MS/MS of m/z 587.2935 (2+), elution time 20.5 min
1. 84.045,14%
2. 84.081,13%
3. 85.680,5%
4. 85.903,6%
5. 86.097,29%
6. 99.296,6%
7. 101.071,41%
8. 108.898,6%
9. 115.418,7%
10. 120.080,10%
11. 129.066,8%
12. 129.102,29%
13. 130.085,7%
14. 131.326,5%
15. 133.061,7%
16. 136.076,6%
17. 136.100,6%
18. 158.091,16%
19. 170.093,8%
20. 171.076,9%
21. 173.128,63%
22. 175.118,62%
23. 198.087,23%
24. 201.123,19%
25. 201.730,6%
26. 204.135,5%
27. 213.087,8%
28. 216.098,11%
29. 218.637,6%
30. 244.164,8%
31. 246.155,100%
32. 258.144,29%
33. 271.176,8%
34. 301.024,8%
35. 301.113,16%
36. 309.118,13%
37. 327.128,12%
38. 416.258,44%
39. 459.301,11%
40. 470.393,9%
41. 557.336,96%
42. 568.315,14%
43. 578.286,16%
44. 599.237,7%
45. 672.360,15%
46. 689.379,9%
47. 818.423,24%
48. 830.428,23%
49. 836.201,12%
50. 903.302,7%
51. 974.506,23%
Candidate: QSQGTDPTALR
Confidence: high
Close rivals: none close
Modifications: none
Molecular formula: C47H80N16O19
Monoisotopic mass: 1172.5786 Da
Precursor error: -5.2 ppm
Explained intensity: 39%
Bonds covered: 5 of 10
Precursor neutral mass: 1172.572 Da
Residues whose order the peaks leave open: Q1-S2, G4-T5, P7-L10
Marked peaks: {"84.045": "immonium Q-NH3", "86.097": "immonium L/I", "101.071": "a1", "158.091": "y1-NH3", "175.118": "y1", "198.087": "b2-H2O", "216.098": "b2", "271.176": "y2-NH3", "327.128": "b3-NH3", "557.336": "y5", "578.286": "p-H2O(2+)", "599.237": "b6-H2O", "672.360": "y6", "830.428": "y8"}

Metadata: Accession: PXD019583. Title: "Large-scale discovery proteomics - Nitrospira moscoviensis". Sampled organism(s): Nitrospira moscoviensis. Sample details: run type: fraction series; strain: M-1; genome: NZ_CP011801.1; material: cells; medium: NOB mineral salts medium with nitrite; setting: membrane bioreactor, steady state; extract: soluble protein fraction, high pH reversed-phase fractionated; fraction: high pH fraction 2. Peptides were generated by digestion with trypsin. Instrument for these spectra: Q Exactive.